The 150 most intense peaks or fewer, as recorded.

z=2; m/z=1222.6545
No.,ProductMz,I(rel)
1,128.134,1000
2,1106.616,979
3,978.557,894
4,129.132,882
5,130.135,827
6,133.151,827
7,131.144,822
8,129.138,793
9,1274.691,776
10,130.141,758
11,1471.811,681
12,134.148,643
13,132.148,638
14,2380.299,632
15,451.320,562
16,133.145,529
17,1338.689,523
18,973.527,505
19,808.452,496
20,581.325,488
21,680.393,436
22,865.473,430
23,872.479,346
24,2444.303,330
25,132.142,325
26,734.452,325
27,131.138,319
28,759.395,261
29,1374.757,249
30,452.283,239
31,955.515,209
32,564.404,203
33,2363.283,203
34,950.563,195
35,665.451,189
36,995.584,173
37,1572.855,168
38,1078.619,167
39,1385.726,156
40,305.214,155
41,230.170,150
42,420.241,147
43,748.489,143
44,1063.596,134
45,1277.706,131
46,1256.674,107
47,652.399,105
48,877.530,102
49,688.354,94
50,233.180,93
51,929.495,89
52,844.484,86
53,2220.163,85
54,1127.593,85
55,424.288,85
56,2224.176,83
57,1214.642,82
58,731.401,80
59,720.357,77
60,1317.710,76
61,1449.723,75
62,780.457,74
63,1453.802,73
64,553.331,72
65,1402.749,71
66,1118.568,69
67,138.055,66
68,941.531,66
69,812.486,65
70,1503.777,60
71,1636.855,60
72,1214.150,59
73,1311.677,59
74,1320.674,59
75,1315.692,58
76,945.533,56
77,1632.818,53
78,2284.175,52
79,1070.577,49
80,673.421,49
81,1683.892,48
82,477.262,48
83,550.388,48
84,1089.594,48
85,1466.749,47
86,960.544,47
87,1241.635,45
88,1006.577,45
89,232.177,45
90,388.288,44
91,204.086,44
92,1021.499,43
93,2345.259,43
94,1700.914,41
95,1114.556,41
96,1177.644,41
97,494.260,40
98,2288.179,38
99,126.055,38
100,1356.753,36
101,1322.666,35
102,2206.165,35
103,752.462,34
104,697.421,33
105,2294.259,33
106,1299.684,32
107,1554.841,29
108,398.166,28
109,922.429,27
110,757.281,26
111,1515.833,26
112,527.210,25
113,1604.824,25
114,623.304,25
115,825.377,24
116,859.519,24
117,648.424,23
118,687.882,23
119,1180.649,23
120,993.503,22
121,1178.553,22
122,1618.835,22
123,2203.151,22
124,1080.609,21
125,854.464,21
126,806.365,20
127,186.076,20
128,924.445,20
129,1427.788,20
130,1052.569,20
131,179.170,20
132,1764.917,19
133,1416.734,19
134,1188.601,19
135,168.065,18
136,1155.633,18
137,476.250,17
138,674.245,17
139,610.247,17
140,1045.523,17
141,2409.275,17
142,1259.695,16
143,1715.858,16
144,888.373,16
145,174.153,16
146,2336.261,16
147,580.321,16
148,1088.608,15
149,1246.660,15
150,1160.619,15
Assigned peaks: 128.134 reporter ion, 1106.616 b7, 978.557 b6, 129.132 reporter ion, 130.135 reporter ion, 133.151 reporter ion, 131.144 reporter ion, 129.138 reporter ion, 1274.691 y9-CH4SO, 130.141 reporter ion, 134.148 reporter ion, 132.148 reporter ion, 451.320 y1, 133.145 reporter ion, 1338.689 y9, 808.452 b4, 581.325 b2, 680.393 b3, 865.473 b5, 2444.303 precursor, 132.142 reporter ion, 131.138 reporter ion, 452.283 b1, 564.404 y2, 950.563 a6, 665.451 y3, 1572.855 y12-CH4SO, 1078.619 a7, 305.214 intact tag, 748.489 y4-CH4SO, 1063.596 y7-CH4SO, 652.399 a3, 877.530 y5-CH4SO, 1127.593 y7, 424.288 a1, 1214.642 precursor-NH3++ iso1, 1317.710 b9, 1449.723 y10-NH3, 780.457 a4, 553.331 a2, 1402.749 y10-CH4SO, 941.531 y5, 812.486 y4, 1503.777 b11, 1636.855 y12, 1214.150 precursor-NH3++, 1320.674 y9-H2O, 1632.818 b12, 1070.577 y6, 1089.594 b7-NH3, 1466.749 y10, 960.544 b6-H2O, 1241.635 y8, 1006.577 y6-CH4SO, 1700.914 y13-CH4SO, 1177.644 y8-CH4SO, 398.166 internal PNGE, 1515.833 y11-CH4SO, 527.210 internal PNGEE, 1604.824 a12, 648.424 y3-NH3, 1618.835 y12-H2O, 1052.569 y6-H2O, 1764.917 y13, 674.245 internal PNGEEM[+15.9949], 1715.858 b13-CH4SO, 1088.608 b7-H2O
Likeliest peptide: [+304.2071]-FEVQGLQPNGEEM[+15.9949]TLK[+304.2071] (confidence 99%)
Monoisotopic mass: 2443.2914 Da | Precursor error: +1.2 ppm | Matched intensity: 72% | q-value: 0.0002 | Organism: Rattus norvegicus | Observed mass: 2443.294 Da

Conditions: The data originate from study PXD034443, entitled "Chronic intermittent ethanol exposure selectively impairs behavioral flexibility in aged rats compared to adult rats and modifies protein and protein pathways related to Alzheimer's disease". Sample origin: Rattus norvegicus. The sample: material: hippocampus; time: aged (70 weeks old at start); tmt mix: ethanol gavage and water gavage rats; fraction: 24. The peptides come from proteins digested with trypsin. Source instrument: Q Exactive HF.